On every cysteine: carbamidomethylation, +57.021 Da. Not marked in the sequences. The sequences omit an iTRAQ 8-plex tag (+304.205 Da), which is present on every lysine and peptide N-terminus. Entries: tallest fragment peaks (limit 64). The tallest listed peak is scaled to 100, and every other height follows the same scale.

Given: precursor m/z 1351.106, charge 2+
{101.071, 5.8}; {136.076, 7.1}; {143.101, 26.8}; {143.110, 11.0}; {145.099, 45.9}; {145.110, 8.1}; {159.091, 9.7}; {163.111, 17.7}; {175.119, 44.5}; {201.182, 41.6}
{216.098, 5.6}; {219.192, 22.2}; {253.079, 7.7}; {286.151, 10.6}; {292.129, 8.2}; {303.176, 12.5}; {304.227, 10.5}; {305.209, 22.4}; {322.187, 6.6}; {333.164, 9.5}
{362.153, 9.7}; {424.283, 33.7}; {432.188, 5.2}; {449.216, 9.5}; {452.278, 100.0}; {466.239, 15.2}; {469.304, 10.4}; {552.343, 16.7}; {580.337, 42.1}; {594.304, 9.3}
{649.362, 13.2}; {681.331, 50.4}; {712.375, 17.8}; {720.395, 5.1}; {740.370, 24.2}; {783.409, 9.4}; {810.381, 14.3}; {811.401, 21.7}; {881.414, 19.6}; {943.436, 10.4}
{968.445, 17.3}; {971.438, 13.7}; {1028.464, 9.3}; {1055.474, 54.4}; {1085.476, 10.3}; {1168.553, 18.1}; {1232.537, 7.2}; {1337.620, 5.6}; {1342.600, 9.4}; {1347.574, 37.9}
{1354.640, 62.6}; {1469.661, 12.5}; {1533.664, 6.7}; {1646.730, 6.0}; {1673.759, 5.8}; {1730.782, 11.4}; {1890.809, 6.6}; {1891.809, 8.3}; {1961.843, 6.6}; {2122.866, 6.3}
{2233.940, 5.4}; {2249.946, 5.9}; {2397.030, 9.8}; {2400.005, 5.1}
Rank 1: FQCACGGFDWISSAESQYQR (confidence 0.99)
Calculated monoisotopic mass: 2700.2004 Da | Taxon: Penaeus vannamei | Precursor neutral mass: 2700.197 Da
Fragment annotation: Imm-Q at 101.071, Imm-Y at 136.076, Imm-W at 159.091, y1 at 175.119, int SQ at 216.098, y2-NH3 at 286.151, int QY at 292.129, y2 at 303.176, a1 at 424.283, y3-NH3 at 449.216, b1 at 452.278, y3 at 466.239, a2 at 552.343, b2 at 580.337, y4 at 594.304, y5 at 681.331, a3 at 712.375, b3 at 740.370, a4 at 783.409, y6 at 810.381, b4 at 811.401, y7 at 881.414, a5 at 943.436, y8 at 968.445, b5 at 971.438, b6 at 1028.464, y9 at 1055.474, b7 at 1085.476, y10 at 1168.553, b8 at 1232.537, y11-NH3 at 1337.620, precursor-NH3 2+ at 1342.600, b9 at 1347.574, y11 at 1354.640, y12 at 1469.661, b10 at 1533.664, b11 at 1646.730, y14 at 1673.759, y15 at 1730.782, y16 at 1890.809, b14 at 1891.809, y17 at 1961.843, y19 at 2249.946

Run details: Taxon: Penaeus vannamei. Conditions of this sample: material: hepatopancreas; treatment: white spot syndrome virus infection; time: 12 h post infection. The digesting enzyme was trypsin. Run on Q Exactive HF.